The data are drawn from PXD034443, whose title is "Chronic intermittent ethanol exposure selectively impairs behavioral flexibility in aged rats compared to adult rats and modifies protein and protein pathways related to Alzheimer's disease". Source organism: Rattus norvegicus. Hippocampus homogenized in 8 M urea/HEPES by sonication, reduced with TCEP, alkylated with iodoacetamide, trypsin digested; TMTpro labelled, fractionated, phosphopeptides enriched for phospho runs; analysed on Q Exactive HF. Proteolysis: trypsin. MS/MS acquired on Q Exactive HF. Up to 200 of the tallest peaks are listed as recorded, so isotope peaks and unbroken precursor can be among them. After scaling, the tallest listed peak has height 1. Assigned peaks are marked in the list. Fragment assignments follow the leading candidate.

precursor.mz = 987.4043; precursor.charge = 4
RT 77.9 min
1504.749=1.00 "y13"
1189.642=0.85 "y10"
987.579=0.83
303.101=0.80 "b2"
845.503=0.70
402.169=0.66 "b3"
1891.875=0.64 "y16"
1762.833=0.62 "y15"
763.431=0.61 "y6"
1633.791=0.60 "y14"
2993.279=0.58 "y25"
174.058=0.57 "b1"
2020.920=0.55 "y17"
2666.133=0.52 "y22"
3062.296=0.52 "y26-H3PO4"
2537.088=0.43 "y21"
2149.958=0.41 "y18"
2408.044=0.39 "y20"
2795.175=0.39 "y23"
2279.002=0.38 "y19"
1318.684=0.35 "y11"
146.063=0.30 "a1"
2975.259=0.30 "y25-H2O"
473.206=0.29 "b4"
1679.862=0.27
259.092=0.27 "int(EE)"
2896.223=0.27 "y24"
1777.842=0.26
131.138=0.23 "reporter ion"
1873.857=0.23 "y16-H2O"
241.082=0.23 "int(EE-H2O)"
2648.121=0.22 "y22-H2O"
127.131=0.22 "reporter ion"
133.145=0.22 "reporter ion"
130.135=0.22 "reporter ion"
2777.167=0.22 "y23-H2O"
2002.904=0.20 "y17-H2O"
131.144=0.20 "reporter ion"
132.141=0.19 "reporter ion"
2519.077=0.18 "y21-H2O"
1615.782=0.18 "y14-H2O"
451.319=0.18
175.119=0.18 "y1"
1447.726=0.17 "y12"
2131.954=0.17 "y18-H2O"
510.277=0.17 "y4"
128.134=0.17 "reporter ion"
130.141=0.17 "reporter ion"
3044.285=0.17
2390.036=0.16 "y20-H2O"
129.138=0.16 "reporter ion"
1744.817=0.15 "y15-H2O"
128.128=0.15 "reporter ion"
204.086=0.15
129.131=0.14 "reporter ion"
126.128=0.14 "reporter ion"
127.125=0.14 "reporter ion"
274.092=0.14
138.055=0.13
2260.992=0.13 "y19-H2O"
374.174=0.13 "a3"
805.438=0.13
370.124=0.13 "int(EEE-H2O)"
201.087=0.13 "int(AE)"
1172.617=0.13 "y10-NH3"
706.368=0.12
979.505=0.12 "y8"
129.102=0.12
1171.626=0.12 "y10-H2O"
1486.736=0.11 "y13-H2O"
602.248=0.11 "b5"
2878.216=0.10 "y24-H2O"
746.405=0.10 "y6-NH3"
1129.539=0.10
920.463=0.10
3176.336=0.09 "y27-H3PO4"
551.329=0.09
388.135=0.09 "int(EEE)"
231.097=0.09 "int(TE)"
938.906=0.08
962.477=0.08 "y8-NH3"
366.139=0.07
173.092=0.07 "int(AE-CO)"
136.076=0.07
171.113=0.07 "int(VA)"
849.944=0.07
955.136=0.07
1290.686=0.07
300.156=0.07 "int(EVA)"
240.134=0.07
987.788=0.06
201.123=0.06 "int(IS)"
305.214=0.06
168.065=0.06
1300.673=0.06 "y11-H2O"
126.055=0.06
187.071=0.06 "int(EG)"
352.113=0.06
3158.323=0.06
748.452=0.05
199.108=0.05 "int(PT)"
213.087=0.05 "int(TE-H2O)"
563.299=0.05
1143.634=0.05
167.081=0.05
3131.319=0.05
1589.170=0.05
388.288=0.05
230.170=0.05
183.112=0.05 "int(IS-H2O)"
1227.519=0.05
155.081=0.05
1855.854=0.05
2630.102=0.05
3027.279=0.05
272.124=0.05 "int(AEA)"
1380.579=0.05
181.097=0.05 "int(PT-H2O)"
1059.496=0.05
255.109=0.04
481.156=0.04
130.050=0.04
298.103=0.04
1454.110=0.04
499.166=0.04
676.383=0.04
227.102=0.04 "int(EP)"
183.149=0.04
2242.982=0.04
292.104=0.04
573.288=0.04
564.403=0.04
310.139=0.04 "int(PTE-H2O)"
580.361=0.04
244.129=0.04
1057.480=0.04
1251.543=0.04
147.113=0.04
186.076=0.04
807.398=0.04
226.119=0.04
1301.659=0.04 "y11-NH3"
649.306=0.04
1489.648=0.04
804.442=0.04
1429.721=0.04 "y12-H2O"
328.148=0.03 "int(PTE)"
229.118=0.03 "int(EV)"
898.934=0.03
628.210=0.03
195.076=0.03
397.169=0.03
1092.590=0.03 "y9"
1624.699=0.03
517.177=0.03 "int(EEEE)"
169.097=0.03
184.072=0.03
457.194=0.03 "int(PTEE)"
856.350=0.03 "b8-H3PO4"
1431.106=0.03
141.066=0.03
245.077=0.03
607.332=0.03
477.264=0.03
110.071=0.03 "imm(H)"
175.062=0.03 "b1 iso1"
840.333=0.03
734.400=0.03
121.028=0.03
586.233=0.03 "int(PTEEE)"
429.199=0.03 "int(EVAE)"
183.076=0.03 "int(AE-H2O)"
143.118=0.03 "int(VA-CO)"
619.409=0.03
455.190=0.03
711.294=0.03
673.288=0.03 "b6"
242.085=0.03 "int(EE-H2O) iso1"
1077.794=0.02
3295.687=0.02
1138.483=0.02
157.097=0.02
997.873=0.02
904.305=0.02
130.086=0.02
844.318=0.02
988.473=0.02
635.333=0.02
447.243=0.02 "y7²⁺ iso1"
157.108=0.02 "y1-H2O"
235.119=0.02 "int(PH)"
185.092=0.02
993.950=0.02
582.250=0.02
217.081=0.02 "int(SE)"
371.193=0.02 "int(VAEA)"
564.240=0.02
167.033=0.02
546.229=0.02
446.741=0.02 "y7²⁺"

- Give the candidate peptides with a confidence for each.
  (+42.01)-MEVAEANS(+79.97)PTEEEEEEEEEEGEEPISEPRPHTR
How sure: 0.99

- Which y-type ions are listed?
  y1, y4, y6, y7, y8, y9, y10, y11, y12, y13, y14, y15, y16, y17, y18, y19, y20, y21, y22, y23, y24 and y25.